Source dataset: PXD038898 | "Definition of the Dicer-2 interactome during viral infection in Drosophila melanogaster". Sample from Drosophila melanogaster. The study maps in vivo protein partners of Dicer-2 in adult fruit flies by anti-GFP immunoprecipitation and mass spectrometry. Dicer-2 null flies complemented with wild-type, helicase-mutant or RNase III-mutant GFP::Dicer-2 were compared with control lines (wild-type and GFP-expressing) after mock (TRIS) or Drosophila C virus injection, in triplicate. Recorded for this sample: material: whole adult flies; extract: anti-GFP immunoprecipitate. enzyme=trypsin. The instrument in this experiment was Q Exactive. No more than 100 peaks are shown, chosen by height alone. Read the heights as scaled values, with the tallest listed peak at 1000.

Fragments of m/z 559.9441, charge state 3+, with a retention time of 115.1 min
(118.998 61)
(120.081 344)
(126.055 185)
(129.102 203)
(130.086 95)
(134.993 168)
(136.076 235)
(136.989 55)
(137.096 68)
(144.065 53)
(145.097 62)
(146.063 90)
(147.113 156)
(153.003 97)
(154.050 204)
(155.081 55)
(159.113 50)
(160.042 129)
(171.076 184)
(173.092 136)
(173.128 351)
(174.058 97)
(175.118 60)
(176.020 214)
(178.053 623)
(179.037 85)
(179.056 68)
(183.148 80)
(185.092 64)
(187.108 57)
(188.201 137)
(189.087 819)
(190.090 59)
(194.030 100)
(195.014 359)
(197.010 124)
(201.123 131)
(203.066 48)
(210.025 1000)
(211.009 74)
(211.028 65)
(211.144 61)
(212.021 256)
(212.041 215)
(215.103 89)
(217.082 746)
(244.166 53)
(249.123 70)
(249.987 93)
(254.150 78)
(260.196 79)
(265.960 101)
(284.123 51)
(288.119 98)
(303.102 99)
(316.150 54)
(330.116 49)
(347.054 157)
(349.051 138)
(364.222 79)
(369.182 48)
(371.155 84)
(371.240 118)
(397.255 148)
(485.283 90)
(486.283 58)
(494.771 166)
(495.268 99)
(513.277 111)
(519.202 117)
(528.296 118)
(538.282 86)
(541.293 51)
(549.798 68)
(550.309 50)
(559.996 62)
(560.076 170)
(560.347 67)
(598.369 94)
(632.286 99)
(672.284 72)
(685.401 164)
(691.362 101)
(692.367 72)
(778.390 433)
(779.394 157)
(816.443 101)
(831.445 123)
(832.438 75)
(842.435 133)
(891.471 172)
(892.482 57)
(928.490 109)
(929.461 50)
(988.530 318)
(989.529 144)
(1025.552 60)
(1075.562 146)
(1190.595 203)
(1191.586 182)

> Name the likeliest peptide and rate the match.
1. SEATVDSPLSYMHIK | 99%

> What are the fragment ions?
y1-H2O (129.10) | y1-NH3 (130.09) | imm Y (136.08) | y1 (147.11) | a2 (189.09) | a2 isotope (190.09) | b2 (217.08) | y2 (260.20) | b3 (288.12) | internal-TVD (316.15) | b4-H2O (371.16) | y3 (397.26) | y8++ (494.77) | y8++ isotope (495.27) | internal-SYMH (519.20) | y4 (528.30) | y9++ (538.28) | b7-H2O (672.28) | y5 (691.36) | y5 isotope (692.37) | y6 (778.39) | y6 isotope (779.39) | y7 (891.47) | y7 isotope (892.48) | y8 (988.53) | y8 isotope (989.53) | y9 (1075.56) | y10 (1190.60)

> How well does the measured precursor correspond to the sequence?
Using the theoretical m/z of 559.9433, one obtains an error of +1.5 ppm.

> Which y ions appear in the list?
y1, y2, y3, y4, y5, y6, y7, y8, y9 and y10.

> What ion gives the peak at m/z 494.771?
m/z 494.771 is labelled y8++, which refers to the last 8 residues (PLSYMHIK), charge 2+.

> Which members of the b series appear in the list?
b2 and b3.